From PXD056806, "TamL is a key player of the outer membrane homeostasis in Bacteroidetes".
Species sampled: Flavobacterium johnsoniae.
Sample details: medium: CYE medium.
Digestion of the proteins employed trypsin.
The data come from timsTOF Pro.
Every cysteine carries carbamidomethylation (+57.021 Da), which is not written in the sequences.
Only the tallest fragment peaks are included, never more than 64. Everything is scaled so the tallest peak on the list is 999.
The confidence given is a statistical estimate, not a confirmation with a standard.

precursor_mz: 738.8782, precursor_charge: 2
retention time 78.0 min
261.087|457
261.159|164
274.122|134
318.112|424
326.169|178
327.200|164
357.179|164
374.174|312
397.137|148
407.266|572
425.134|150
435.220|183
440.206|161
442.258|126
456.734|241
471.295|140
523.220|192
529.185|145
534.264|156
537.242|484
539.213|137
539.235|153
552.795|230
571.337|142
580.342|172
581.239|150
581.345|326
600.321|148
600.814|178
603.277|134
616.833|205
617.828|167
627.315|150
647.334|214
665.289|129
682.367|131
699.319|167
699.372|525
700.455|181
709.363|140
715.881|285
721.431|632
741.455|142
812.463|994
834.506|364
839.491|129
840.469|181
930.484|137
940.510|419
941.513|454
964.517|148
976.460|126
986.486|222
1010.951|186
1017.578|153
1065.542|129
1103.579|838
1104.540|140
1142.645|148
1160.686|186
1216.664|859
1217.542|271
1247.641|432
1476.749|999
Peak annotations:
- b2, 261.09
- b3, 374.17
- y3, 407.27
- b4, 537.24
- y9-NH3++, 600.32
- b5, 665.29
- y5, 699.37
- y6, 812.46
- y7, 940.51
- y7 13C, 941.51
- y8, 1103.58
- y9, 1216.66
- b9, 1217.54
- parent, 1476.75
Putative peptide: MEIYQLEYFIK
ID confidence: 99%
Formula: C71H105N13O19S | Error: +3.3 ppm | Explained intensity: 44% | Bonds covered: 7 of 10 | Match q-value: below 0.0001 | Measured neutral mass: 1475.742 Da | Order taken from the database: M1-E2, E7-Y8, I10-K11